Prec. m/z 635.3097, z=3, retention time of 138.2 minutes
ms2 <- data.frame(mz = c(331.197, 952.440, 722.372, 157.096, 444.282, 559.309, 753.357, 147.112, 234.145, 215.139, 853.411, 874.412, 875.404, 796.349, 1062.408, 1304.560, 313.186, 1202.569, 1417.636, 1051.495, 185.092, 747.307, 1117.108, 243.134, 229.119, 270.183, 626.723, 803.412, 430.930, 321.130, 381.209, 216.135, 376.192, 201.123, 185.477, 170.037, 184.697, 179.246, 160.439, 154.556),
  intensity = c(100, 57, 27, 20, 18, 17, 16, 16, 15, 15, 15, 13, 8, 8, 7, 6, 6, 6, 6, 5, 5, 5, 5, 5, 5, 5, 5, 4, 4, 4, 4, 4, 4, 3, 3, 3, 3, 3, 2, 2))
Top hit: GVLETAMLDVMYDIPSK + a sodium ion in place of a proton (+21.982 Da) (site open)
Est. probability: 90%
Organism: Bdellovibrio bacteriovorus | Precursor neutral mass: 1902.907 Da
Peaks accounted for: y1+ (147.11) | b2+ (157.10) | internal PS (185.09) | internal DI-CO (201.12) | internal LE-CO (215.14) | y2-H2O+ (216.14) | internal DI (229.12) | y2+ (234.15) | internal LE (243.13) | b3+ (270.18) | y3-H2O+ (313.19) | y3+ (331.20) | b4-H2O+ (381.21) | y4+ (444.28) | y5+ (559.31) | y6+ (722.37) | y13++ (753.36) | y7+ (853.41) | y15++ (874.41) | b9+ (952.44) | b10+ (1051.50) | y10+ (1202.57)

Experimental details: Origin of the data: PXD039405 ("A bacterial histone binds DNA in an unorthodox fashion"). The sample: organism: Bdellovibrio bacteriovorus; material: cells; extract: whole cell extract; method: Q Exactive, HCD, 120 min gradient. The enzyme used for digestion was trypsin. Frag. method: HCD.